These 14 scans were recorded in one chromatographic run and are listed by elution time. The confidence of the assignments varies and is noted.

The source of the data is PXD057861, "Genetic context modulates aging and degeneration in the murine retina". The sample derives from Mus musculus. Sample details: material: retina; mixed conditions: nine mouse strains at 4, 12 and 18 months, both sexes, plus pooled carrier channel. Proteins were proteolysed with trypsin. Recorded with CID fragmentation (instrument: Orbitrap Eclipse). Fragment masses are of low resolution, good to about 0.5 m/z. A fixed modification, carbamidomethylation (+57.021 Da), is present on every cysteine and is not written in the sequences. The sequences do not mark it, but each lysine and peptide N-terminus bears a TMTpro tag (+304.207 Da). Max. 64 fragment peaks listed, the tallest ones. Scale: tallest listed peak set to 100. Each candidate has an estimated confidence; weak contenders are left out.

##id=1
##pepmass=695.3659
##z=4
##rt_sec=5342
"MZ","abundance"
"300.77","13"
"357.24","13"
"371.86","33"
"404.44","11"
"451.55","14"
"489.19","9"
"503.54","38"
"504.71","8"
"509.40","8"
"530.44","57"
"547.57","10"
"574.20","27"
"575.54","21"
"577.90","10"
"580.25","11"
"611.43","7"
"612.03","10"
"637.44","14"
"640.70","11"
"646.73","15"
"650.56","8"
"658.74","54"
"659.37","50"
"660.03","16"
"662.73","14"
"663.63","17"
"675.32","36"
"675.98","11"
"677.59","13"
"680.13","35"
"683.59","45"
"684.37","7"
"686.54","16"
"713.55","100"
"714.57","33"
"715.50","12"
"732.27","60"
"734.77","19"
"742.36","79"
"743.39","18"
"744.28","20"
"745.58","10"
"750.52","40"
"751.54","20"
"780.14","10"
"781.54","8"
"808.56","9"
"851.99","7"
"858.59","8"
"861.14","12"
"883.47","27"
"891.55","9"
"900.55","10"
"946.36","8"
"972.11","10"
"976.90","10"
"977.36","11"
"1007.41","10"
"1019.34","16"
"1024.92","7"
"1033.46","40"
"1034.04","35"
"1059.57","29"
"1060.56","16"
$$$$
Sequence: VVPLP[Oxidation]GPP[Oxidation]GAAGLP[Oxidation]GSP[Oxidation]GFP[Oxidation]GPQGDR
Confidence in the match: medium
Annotation:
713.55,b4+
742.36,y7+
732.27,b13++
530.44,y10++
658.74,y13++
1033.46,y22++
503.54,b2+
371.86,y7++
714.57,b4+ iso1
1059.57,y10+
743.39,y7+ iso1
1019.34,b19++
1060.56,y10+ iso1
404.44,b1+
976.90,y21++
504.71,b2+ iso1
946.36,y9+

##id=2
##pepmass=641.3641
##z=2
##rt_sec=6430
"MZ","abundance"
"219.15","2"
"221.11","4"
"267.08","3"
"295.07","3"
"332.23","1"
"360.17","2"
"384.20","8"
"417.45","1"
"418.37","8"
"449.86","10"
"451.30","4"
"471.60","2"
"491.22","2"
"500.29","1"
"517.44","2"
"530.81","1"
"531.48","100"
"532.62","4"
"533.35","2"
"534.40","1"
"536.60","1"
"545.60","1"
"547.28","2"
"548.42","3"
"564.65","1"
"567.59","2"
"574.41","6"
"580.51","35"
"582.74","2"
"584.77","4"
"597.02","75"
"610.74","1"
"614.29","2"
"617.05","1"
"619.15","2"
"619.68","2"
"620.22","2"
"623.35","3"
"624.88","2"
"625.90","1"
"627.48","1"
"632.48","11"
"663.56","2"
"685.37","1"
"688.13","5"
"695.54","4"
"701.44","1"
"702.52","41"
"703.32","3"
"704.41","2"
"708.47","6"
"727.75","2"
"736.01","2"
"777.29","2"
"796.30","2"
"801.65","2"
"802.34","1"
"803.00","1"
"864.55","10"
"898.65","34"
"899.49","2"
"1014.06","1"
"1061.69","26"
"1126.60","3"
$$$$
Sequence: IGVGAPVYMA
Confidence in the match: high
Mass error: +1.0 ppm; Species: Mus musculus
Annotation:
702.52,b5+
580.51,y5+
898.65,b7+
1061.69,b8+
632.48,prec-H2O++
864.55,y9+
384.20,y3+
418.37,b1+
708.47,y7+
574.41,b3+
221.11,y2+
899.49,b7+ iso1

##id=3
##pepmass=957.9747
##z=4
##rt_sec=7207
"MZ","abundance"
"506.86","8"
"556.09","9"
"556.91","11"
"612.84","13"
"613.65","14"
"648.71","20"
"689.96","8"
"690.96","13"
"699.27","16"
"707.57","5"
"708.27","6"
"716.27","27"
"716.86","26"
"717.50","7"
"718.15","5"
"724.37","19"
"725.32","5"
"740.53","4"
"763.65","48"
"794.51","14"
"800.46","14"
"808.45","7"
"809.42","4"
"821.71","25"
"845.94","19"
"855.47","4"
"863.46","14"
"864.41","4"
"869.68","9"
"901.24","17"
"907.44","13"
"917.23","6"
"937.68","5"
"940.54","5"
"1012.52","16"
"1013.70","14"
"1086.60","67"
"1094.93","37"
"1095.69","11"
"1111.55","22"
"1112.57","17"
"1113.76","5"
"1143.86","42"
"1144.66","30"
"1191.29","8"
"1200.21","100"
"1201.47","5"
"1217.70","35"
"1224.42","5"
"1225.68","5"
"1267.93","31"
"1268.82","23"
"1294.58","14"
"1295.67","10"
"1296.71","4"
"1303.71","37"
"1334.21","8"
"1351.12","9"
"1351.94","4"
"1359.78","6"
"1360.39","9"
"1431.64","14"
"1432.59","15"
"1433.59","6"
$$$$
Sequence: VCEDFGVIATFDPKPIPGNWNGAGCHTNF
Confidence in the match: fairly high
Mass error: +0.3 ppm; Species: Mus musculus
Annotation:
1143.86,y18++
1094.93,b14++
1267.93,y20++
716.27,y13++
821.71,y15++
1111.55,b7+
1112.57,b7+ iso1
1012.52,b6+
1432.59,y13+ iso1
1431.64,y13+
863.46,y8+
808.45,b4+
1359.78,y22++
864.41,y8+ iso1
809.42,b4+ iso1

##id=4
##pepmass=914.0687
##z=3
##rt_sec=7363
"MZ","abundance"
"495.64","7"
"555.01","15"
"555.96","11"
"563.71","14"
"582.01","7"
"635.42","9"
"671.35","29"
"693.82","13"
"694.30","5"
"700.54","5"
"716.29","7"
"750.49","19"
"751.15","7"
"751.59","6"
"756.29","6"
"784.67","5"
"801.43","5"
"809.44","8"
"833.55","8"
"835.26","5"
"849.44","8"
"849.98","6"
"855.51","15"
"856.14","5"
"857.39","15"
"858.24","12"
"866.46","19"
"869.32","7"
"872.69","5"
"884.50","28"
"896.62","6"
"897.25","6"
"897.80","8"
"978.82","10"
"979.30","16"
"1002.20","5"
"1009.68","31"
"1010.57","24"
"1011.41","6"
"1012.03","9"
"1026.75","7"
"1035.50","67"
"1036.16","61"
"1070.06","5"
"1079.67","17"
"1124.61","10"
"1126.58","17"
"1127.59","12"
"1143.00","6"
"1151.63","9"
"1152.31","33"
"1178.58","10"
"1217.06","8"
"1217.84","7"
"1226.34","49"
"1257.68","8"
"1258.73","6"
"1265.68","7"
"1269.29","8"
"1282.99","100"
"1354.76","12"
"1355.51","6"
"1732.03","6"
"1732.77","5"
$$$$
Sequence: TQTDFNDMEDDDPQISYMISA
Confidence in the match: fairly high
Mass error: -0.4 ppm; Species: Mus musculus
Annotation:
1282.99,b19++
1035.50,b15++
1226.34,b18++
1009.68,y9+
671.35,y6+
1010.57,y9+ iso1
750.49,b4+
866.46,b12++
1126.58,b7+
979.30,b14++
857.39,b12-H2O++
693.82,b9++
1354.76,y12+
1127.59,b7+ iso1
1124.61,y10+
1151.63,b17-H2O++
635.42,b3+
1257.68,b8+
1217.06,b18-H2O++
1258.73,b8+ iso1
1070.06,b16-H2O++

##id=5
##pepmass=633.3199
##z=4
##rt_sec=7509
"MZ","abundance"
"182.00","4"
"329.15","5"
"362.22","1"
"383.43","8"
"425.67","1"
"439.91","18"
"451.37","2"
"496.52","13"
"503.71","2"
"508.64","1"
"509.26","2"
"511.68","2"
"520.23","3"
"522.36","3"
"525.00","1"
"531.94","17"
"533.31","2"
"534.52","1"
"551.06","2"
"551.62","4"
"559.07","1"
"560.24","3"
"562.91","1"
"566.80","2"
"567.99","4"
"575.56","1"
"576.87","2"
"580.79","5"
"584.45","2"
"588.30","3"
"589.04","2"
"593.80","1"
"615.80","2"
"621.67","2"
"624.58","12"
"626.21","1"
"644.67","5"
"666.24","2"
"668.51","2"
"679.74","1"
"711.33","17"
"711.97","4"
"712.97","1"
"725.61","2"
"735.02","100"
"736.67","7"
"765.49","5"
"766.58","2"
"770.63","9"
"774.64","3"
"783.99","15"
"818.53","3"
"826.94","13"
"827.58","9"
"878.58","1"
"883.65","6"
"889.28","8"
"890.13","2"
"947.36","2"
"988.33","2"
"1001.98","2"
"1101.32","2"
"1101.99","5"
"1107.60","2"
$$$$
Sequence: GFQQILAGEYDHLPEQAFY
Confidence in the match: high
Mass error: +0.2 ppm; Species: Mus musculus
Annotation:
735.02,y12++
439.91,b5++
531.94,b7++
826.94,y14++
496.52,b6++
624.58,b9++
770.63,y13++
889.28,b13++
883.65,y15++
329.15,y2+
765.49,b4+
182.00,y1+
509.26,b2+
615.80,b9-H2O++
766.58,b4+ iso1

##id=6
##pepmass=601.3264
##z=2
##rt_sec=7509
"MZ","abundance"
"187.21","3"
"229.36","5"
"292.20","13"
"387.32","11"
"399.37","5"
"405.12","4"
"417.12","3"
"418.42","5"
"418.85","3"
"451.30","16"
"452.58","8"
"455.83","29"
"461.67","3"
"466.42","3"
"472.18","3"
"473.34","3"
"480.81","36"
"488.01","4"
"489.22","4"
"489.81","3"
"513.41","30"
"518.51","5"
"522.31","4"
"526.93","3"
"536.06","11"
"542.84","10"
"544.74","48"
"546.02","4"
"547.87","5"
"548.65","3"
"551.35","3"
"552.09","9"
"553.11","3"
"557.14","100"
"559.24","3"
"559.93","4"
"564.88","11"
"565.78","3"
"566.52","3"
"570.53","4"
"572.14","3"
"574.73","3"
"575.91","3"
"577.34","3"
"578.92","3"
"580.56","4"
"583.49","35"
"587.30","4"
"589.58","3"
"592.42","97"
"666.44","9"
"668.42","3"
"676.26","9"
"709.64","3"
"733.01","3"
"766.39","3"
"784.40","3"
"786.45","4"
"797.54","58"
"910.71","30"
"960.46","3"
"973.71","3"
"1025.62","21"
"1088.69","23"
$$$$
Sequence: ITFMLDSA
Confidence in the match: high
Mass error: -0.2 ppm; Species: Mus musculus
Annotation:
592.42,prec-H2O++
797.54,b4+
910.71,b5+
1025.62,b6+
292.20,y3+
387.32,y4-H2O+
666.44,b3+
418.42,b1+
784.40,y7+
766.39,y7-H2O+

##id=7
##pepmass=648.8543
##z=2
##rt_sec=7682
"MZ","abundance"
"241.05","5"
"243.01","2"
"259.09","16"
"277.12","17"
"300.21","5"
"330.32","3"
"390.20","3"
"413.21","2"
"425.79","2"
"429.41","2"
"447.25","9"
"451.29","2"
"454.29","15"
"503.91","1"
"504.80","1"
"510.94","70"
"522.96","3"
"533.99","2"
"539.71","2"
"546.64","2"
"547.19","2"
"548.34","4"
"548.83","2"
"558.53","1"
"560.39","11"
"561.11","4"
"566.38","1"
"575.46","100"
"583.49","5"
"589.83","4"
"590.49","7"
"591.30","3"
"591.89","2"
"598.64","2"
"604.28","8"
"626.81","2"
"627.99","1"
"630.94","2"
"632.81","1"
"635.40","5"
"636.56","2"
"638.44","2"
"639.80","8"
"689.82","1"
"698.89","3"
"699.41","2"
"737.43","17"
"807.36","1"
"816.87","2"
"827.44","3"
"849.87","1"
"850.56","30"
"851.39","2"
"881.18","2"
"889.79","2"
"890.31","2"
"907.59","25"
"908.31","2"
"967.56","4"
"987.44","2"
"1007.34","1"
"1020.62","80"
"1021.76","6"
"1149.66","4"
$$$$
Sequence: FADVLGLEE
Confidence in the match: high
Mass error: +0.5 ppm; Species: Mus musculus
Annotation:
1020.62,b7+
850.56,b5+
907.59,b6+
737.43,b4+
277.12,y2+
259.09,y2-H2O+
560.39,y5+
447.25,y4+
639.80,prec-H2O++
1021.76,b7+ iso1
1149.66,b8+
827.44,y8-H2O+
390.20,y3+
851.39,b5+ iso1

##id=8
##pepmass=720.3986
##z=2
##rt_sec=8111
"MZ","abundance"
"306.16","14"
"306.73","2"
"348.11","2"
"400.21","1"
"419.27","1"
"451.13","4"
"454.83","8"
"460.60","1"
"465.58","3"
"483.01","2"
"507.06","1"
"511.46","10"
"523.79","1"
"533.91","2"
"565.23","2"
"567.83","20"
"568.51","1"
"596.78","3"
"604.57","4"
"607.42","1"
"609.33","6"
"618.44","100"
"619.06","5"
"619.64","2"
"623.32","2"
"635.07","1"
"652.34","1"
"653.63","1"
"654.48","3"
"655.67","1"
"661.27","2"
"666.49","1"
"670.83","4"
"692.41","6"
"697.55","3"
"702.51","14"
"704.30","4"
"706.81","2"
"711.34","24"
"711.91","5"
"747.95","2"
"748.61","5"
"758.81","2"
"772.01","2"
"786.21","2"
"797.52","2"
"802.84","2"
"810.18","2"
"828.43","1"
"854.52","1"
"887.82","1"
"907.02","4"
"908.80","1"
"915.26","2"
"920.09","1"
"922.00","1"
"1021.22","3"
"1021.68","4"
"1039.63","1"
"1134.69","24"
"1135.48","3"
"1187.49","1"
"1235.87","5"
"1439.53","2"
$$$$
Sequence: TTAGLCLLTW
Confidence in the match: high
Mass error: +0.8 ppm; Species: Mus musculus
Annotation:
618.44,b4-NH3+ or b9++
711.34,prec-H2O++
1134.69,b8+
306.16,y2+
692.41,y5+
1235.87,b9+
748.61,b5+
1021.68,b7+

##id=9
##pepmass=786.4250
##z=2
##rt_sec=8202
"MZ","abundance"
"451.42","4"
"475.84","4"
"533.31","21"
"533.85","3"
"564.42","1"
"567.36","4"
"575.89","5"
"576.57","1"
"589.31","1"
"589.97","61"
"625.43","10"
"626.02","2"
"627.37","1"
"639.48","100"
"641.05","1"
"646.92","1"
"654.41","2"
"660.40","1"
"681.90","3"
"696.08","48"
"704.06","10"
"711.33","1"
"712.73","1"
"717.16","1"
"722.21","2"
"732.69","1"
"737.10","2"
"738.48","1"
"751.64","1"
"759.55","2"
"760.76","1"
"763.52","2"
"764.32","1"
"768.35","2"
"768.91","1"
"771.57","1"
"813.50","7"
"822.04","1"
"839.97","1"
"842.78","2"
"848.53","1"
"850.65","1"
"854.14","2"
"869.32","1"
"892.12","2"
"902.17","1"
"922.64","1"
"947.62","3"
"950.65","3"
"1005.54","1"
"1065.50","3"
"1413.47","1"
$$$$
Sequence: FDFVHDLVLY
Confidence in the match: high
Mass error: -0.1 ppm
Annotation:
639.48,b8++
589.97,b7++
696.08,b9++
533.31,b6++
813.50,b4+
475.84,b5++
567.36,b2+
950.65,b5+
1065.50,b6+

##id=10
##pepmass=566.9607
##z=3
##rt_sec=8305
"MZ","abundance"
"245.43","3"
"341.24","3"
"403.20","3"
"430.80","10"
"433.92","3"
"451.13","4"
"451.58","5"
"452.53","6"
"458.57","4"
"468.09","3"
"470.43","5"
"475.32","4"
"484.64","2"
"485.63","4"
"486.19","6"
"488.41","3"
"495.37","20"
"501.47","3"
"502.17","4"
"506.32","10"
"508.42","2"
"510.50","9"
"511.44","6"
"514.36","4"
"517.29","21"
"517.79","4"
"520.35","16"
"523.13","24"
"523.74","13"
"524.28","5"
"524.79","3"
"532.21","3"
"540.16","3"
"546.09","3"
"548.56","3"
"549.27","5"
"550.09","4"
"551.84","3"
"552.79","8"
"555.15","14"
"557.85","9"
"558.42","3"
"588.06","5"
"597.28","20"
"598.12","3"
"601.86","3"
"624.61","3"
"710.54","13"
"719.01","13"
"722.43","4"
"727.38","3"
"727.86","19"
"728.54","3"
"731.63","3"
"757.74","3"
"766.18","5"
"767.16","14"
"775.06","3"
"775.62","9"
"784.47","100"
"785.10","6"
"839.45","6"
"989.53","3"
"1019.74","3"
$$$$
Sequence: AGSPDQEGFFNLL
Confidence in the match: fairly high
Mass error: +1.0 ppm; Species: Mus musculus
Annotation:
784.47,b12++
597.28,b9++
495.37,b7++
727.86,b11++
520.35,b3+
719.01,b11-H2O++
710.54,y6+
523.74,b8++
506.32,y4+
430.80,b6++
775.62,b12-H2O++
839.45,y7+
989.53,b7+

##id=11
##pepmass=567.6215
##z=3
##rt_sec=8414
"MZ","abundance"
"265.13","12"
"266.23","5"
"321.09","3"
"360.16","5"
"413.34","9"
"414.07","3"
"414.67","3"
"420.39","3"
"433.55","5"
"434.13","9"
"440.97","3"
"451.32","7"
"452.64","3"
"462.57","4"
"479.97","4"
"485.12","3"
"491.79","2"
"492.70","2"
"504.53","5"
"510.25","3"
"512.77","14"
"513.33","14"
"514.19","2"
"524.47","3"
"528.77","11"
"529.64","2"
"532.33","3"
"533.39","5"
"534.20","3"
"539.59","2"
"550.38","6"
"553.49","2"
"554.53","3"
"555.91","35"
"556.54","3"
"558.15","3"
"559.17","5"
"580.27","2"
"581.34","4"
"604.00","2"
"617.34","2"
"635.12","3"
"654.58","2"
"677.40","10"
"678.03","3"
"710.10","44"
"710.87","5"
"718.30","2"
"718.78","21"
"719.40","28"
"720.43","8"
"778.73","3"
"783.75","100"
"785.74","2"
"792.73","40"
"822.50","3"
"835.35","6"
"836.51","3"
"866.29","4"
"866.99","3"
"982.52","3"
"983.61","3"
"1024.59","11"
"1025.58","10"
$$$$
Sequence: DIWFGTPEGEFV
Confidence in the match: fairly high
Mass error: +0.5 ppm; Species: Mus musculus
Annotation:
783.75,b11-H2O++
710.10,b10-H2O++
792.73,b11++
719.40,b3+
718.78,b10++
512.77,b6++
265.13,y2+
1024.59,b6+
677.40,y6+
720.43,b3+ iso1
451.32,y4+
835.35,y8+
533.39,b2+
982.52,y9+
836.51,y8+ iso1
420.39,b1+
580.27,y5+

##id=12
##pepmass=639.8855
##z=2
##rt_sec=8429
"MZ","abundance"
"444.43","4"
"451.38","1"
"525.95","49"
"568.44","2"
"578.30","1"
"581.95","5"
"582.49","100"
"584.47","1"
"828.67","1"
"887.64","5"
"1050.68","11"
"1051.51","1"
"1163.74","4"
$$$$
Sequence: LDQLIYIP
Confidence in the match: fairly high
Mass error: +0.7 ppm; Species: Mus musculus
Annotation:
1050.68,b6+
887.64,b5+
1163.74,b7+
1051.51,b6+ iso1

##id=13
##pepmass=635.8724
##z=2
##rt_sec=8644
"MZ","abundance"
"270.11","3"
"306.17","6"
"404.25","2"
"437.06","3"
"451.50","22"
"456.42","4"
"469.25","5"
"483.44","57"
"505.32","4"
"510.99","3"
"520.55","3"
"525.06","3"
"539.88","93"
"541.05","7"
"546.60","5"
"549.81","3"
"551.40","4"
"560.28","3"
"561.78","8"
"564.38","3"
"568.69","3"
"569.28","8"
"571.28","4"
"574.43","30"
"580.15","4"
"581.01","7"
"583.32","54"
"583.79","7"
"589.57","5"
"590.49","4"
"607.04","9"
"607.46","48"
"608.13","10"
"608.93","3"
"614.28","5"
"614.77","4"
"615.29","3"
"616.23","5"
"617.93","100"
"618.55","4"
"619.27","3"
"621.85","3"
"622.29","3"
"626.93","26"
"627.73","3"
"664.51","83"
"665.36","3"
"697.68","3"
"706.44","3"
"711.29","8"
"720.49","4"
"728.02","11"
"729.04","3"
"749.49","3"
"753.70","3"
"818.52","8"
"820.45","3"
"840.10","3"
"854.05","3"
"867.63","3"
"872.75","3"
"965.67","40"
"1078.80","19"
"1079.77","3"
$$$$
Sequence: VFLPGFLSS
Confidence in the match: high
Mass error: +0.7 ppm; Species: Mus musculus
Annotation:
664.51,b3+
607.46,y6+
965.67,b6+
626.93,prec-H2O++
1078.80,b7+
818.52,b5+
306.17,y3+
551.40,b2+
720.49,y7+
867.63,y8+
665.36,b3+ iso1
1079.77,b7+ iso1
404.25,b1+

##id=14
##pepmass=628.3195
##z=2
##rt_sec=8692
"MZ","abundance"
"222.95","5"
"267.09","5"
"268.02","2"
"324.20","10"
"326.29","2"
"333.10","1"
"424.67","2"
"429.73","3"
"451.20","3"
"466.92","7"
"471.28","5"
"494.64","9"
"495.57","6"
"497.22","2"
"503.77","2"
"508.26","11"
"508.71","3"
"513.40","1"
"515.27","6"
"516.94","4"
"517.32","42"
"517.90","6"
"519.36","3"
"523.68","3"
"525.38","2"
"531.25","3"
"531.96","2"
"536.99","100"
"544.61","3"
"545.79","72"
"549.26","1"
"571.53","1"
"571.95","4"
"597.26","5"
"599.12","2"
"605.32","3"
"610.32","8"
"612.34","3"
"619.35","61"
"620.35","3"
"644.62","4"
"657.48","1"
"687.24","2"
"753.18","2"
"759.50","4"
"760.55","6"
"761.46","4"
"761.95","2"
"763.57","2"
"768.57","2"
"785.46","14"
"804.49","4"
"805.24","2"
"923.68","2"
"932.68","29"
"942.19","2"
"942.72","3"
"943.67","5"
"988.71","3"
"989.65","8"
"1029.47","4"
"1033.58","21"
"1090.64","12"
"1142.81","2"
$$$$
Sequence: FFGEFTGF
Confidence in the match: high
Mass error: -0.1 ppm; Species: Mus musculus
Annotation:
619.35,prec-H2O++
932.68,b5+
1033.58,b6+
785.46,b4+
1090.64,b7+
324.20,y3+
471.28,y4+
804.49,y7+